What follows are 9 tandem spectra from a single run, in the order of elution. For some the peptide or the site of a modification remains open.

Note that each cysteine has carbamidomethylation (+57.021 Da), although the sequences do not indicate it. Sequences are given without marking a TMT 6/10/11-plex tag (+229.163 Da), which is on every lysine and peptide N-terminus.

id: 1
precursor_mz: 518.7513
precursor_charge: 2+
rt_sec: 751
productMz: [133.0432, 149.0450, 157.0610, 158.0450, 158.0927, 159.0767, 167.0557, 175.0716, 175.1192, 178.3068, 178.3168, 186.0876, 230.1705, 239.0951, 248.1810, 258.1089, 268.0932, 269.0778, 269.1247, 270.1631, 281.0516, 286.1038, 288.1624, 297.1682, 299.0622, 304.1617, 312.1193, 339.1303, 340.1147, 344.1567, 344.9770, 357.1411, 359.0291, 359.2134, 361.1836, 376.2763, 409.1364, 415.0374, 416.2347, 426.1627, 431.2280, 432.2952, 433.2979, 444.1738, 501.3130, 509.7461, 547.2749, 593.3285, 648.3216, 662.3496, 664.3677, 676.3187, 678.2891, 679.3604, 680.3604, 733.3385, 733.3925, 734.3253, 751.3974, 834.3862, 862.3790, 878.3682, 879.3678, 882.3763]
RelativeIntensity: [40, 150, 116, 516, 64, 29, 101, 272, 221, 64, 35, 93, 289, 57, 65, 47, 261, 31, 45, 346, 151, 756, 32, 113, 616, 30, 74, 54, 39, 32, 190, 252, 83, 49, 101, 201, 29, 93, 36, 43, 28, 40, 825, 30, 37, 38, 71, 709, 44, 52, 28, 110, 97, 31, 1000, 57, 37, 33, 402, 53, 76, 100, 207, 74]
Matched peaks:
m/z 175.1192: y1 +R
m/z 304.1617: y2 +E
m/z 361.1836: y3 +G
m/z 678.2891: y6 +GME
m/z 359.2134: b1 +E
m/z 416.2347: b2 +G
m/z 547.2749: b3 +M
m/z 676.3187: b4 +E
m/z 733.3385: b5 +G
m/z 862.3790: b6 +E
m/z 158.0927: y1-NH3
m/z 344.1567: y3-NH3
m/z 648.3216: a4
m/z 834.3862: a6
m/z 509.7461: precursor-H2O++
m/z 230.1705: tag ion
Suggested sequence: EGMEGER
Probability correct: 0.75
Other possibilities: other (confidence 0.25)

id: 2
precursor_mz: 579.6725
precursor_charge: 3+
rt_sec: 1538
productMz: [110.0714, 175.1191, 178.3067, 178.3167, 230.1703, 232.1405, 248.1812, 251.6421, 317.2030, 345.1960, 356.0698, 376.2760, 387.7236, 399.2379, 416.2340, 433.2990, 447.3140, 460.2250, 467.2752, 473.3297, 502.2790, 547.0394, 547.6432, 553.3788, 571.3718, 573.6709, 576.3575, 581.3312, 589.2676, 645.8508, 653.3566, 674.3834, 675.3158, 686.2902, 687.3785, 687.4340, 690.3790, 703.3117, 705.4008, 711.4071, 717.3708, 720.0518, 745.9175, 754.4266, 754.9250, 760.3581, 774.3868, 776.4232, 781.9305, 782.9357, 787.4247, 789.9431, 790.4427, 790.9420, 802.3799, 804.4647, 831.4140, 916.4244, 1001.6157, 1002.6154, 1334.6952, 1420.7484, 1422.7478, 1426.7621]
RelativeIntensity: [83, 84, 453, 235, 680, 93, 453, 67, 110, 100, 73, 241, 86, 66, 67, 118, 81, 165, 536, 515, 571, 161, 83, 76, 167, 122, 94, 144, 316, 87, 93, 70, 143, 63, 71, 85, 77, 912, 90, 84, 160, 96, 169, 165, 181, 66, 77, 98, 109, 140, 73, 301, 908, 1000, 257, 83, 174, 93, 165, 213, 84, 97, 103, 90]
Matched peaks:
m/z 376.2760: y1 +K
m/z 447.3140: y2 +A
m/z 576.3575: y3 +E
m/z 705.4008: y4 +E
m/z 804.4647: y5 +V
m/z 317.2030: b1 +S
m/z 467.2752: b5++
m/z 581.3312: b7++ +VE
m/z 645.8508: b8++ +E
m/z 573.6709: precursor-H2O+++
m/z 230.1703: tag ion
Suggested sequence: SSGKDVEEAK
Probability correct: 0.90
Other possibilities: n/a
Modified residues: only the fixed ones; Bond coverage: 6 of 9; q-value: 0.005

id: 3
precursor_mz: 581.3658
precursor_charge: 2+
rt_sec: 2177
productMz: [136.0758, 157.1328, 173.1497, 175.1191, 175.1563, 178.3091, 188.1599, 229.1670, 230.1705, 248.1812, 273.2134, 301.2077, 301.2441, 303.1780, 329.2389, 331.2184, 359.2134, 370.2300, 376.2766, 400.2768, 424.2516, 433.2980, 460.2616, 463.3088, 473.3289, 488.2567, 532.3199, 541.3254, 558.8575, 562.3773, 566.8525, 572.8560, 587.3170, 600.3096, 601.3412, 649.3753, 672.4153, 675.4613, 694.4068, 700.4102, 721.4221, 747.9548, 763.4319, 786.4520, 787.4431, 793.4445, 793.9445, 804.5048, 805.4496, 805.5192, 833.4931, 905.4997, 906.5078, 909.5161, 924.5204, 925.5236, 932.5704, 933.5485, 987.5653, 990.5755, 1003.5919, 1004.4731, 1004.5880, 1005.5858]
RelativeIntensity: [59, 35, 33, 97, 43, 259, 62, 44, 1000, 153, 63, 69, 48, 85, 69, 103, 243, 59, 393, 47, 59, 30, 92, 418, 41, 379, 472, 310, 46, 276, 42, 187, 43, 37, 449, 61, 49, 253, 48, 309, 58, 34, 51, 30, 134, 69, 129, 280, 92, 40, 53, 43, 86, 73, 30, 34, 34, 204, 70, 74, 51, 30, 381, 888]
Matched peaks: -
Suggested sequence: unidentified

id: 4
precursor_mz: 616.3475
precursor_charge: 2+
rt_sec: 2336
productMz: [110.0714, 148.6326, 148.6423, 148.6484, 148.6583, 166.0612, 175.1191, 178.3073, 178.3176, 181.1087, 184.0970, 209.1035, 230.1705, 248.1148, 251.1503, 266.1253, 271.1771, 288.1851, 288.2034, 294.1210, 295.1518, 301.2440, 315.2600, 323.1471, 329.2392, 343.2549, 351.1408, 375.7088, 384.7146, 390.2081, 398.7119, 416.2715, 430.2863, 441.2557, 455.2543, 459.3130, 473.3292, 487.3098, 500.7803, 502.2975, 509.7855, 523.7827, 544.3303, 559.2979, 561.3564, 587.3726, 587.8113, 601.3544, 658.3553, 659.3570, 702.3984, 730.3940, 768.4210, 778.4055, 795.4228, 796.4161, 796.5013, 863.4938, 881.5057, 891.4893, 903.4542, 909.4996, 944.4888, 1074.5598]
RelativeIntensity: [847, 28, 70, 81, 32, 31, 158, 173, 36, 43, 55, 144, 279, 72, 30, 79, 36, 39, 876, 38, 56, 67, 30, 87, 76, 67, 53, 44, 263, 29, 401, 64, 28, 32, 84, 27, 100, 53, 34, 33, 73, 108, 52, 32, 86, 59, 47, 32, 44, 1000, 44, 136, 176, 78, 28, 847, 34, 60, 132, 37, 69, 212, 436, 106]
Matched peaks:
m/z 175.1191: y1 +R
m/z 288.2034: y2 +I
m/z 502.2975: y4 +VD
m/z 903.4542: y8
m/z 329.2392: b1 +V
m/z 416.2715: b2 +S
m/z 487.3098: b3 +A
m/z 601.3544: b4 +N
m/z 730.3940: b5 +E
m/z 944.4888: b7 +VD
m/z 271.1771: y2-NH3
m/z 301.2440: a1
m/z 459.3130: a3
m/z 702.3984: a5
m/z 230.1705: tag ion
Suggested sequence: VSANEVDIR
Probability correct: 0.90
Other possibilities: n/a
Modified residues: only the fixed ones; Bond coverage: 7 of 8; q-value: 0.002

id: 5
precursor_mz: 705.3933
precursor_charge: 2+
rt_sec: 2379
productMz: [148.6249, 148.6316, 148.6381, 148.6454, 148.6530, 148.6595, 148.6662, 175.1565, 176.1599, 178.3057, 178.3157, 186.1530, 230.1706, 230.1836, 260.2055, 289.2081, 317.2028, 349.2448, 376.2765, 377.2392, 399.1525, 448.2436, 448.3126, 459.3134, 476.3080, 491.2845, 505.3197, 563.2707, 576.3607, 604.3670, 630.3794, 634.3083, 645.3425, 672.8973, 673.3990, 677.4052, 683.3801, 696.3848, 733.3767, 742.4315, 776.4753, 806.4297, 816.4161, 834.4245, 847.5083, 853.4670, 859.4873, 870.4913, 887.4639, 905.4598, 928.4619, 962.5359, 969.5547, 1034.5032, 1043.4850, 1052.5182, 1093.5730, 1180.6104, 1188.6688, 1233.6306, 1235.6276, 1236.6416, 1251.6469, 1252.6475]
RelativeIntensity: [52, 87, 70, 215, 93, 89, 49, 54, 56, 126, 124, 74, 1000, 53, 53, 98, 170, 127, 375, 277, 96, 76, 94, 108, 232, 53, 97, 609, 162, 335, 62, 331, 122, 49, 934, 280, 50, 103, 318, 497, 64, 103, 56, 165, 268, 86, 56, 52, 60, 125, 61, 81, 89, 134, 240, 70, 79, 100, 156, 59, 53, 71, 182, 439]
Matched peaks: -
Suggested sequence: unknown

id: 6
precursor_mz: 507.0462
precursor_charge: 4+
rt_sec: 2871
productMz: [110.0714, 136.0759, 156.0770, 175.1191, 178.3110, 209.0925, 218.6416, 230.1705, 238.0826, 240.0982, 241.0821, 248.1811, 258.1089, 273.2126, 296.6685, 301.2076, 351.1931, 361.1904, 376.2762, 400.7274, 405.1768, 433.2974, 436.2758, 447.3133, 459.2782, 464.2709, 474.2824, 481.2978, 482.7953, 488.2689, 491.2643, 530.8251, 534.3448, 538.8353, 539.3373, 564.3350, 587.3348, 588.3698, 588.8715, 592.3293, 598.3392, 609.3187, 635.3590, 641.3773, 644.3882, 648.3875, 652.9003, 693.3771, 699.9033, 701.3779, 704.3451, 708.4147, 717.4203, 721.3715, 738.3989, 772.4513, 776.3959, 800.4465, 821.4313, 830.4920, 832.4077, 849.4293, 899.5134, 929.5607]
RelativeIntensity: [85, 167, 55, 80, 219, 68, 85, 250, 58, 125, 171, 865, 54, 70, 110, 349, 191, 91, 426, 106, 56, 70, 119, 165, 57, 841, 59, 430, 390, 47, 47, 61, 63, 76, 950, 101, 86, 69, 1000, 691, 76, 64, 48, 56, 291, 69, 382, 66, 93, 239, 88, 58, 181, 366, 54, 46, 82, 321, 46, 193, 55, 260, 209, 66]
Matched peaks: -
Suggested sequence: no peptide assigned

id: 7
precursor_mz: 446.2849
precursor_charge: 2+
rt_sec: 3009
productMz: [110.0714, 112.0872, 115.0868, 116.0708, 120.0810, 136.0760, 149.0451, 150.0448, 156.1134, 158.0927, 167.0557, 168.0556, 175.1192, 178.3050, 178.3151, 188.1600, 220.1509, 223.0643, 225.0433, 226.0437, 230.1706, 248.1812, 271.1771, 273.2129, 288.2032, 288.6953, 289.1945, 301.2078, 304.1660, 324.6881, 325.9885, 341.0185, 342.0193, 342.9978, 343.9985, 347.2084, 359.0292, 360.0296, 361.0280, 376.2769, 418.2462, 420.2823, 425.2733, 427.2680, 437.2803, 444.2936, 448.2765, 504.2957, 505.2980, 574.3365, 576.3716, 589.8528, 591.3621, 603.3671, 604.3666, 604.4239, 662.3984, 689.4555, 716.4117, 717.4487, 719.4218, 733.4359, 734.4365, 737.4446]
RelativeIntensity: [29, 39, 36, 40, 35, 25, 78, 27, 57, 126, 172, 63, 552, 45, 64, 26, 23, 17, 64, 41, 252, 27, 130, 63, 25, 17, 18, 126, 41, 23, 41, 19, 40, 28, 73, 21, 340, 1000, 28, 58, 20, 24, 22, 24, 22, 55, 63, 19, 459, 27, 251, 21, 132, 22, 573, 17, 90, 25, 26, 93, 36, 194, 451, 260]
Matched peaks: -
Suggested sequence: unknown

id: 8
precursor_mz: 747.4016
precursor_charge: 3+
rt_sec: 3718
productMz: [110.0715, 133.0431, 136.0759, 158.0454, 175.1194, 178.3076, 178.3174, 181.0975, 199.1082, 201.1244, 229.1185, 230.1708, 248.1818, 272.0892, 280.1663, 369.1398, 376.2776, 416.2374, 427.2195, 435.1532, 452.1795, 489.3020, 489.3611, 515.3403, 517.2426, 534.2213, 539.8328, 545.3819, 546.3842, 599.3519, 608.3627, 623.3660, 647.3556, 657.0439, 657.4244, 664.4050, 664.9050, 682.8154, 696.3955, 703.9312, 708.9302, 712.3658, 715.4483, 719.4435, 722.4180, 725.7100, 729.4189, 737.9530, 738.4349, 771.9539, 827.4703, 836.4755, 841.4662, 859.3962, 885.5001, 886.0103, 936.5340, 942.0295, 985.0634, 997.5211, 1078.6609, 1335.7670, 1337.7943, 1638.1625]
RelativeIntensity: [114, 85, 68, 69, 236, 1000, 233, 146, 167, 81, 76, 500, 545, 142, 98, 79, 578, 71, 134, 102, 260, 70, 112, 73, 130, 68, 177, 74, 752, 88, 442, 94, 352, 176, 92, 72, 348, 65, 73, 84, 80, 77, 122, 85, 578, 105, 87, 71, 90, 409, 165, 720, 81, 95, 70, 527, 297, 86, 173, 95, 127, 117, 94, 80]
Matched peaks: -
Suggested sequence: none found

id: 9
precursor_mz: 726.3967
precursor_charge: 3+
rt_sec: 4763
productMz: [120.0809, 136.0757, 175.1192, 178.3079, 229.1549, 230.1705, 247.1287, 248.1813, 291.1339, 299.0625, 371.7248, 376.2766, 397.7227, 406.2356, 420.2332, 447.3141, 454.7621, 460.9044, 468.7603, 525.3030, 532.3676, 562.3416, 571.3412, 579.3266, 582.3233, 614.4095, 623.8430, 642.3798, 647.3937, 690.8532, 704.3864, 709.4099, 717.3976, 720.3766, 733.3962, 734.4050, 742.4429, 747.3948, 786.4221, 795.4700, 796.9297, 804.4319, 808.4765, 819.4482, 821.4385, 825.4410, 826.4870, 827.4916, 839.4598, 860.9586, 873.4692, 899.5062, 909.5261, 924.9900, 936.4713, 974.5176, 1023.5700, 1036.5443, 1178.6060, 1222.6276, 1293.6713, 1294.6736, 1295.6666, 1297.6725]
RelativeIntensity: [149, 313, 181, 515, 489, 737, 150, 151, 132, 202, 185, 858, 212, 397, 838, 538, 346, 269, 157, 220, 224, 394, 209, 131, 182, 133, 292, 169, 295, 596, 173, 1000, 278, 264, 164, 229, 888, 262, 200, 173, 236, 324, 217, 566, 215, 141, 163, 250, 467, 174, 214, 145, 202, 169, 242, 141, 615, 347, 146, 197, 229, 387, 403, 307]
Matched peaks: -
Suggested sequence: unidentified

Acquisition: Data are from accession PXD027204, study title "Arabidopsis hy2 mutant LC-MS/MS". Organism: Arabidopsis thaliana. The sample: strain: Col-4; material: seedlings; genotype: wild type; medium: half-strength Murashige and Skoog, 1% sucrose, agar; fraction: 5. Enzymatic digestion was performed using trypsin. Fragment spectra were generated by HCD and measured on Orbitrap Fusion Lumos.